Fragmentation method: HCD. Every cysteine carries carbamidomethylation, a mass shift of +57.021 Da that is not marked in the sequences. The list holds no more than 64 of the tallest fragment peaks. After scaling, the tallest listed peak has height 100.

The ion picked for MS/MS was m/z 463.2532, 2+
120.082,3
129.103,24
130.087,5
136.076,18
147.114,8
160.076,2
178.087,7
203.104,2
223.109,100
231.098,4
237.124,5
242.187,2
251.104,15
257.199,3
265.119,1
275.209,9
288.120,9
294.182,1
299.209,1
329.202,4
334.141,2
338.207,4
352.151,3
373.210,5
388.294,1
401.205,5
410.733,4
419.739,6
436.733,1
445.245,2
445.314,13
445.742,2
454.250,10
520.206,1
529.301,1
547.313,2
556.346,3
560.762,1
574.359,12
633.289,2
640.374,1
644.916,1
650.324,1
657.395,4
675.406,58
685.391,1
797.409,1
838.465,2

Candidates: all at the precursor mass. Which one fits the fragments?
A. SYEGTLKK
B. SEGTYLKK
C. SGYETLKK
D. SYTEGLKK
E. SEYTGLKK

Option: D; peptide: SYTEGLKK. How many b and y ions does each candidate match? 8 for A, 5 for B, 5 for C, 11 for D and 6 for E.

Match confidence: 99%
Ions assigned: 129.10: y1-H2O+ | 130.09: y1-NH3+ | 136.08: Y immonium | 147.11: y1+ | 203.10: int TE-CO | 223.11: a2+ | 231.10: int TE | 237.12: int YT-CO | 242.19: int LK | 251.10: b2+ | 257.20: y2-H2O+ | 265.12: int YT | 275.21: y2+ | 288.12: int TEG | 299.21: int GLK | 329.20: y6-H2O++ | 334.14: b3-H2O+ | 338.21: y6++ | 352.15: b3+ | 388.29: y3+ | 401.21: int TEGL | 410.73: y7-H2O++ | 419.74: y7++ | 445.31: y4+ | 454.25: precursor-H2O++ | 520.21: b5-H2O+ | 556.35: y5-H2O+ | 574.36: y5+ | 633.29: b6-H2O+ | 657.40: y6-H2O+ | 675.41: y6+ | 838.47: y7+